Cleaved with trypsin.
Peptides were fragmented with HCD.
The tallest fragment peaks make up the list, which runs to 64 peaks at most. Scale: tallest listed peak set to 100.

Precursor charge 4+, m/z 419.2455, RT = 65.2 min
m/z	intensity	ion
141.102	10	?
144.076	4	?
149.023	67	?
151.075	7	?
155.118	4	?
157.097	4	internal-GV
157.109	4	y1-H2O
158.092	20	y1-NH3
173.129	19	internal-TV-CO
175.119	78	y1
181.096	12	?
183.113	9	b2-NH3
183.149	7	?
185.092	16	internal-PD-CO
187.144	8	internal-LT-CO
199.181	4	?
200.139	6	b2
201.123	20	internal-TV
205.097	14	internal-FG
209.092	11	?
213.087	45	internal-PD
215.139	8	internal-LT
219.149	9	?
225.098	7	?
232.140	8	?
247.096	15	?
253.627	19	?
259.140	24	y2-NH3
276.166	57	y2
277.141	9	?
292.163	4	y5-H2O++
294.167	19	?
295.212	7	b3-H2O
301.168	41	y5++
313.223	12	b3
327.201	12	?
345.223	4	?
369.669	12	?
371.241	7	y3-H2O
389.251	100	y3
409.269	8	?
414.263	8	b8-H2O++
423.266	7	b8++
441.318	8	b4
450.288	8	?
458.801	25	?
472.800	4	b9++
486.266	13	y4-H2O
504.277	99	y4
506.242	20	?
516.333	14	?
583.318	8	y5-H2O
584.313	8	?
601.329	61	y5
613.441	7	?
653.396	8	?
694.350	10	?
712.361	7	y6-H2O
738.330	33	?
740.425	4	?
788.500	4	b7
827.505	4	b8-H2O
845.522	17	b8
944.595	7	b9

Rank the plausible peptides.
KALKTVFGVEPDLTR - 0.99

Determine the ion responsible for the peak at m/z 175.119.
At m/z 175.119 the ion is y1, which denotes the last residue (R), charge 1+.

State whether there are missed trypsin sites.
2 altogether: after K1 and K4.

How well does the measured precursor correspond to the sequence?
The calculated value is m/z 419.2451, and the resulting error is +1.0 ppm.

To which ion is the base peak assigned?
m/z 389.251: y3, the last 3 residues (LTR), charge 1+.